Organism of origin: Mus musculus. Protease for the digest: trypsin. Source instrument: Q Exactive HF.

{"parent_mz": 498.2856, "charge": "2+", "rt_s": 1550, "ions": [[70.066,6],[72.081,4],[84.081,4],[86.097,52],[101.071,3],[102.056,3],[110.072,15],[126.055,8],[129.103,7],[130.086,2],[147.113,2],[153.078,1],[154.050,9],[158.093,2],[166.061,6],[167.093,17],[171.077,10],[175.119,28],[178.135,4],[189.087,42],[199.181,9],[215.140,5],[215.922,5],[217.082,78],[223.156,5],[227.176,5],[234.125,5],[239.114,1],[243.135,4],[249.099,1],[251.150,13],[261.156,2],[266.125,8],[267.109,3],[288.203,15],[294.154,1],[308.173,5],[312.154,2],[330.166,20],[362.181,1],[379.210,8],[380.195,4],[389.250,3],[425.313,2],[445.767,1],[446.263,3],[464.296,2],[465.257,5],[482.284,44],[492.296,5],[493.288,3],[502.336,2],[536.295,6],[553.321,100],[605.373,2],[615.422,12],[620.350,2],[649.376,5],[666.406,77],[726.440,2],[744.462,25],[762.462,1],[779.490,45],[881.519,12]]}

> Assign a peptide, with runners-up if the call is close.
* SELLAH(+57.02)LR (90%)

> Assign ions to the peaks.
y1 175.119, y2 288.203, y3 482.284, y4 553.321, y5 666.406, y6 779.490, b2 217.082, b3 330.166, y1-NH3 158.093, y3-NH3 465.257, y4-NH3 536.295, y5-NH3 649.376, y6-NH3 762.462, y7-H2O(2+) 445.767, b3-H2O 312.154, a2 189.087, internal LL-CO 199.181, internal EL-CO 215.140, internal LL 227.176, internal EL 243.135, internal AH(+57.02) 266.125, internal H(+57.02)L 308.173, internal LAH(+57.02) 379.210, internal LLAH(+57.02) 492.296, L/I immonium 86.097, E immonium 102.056, H immonium 110.072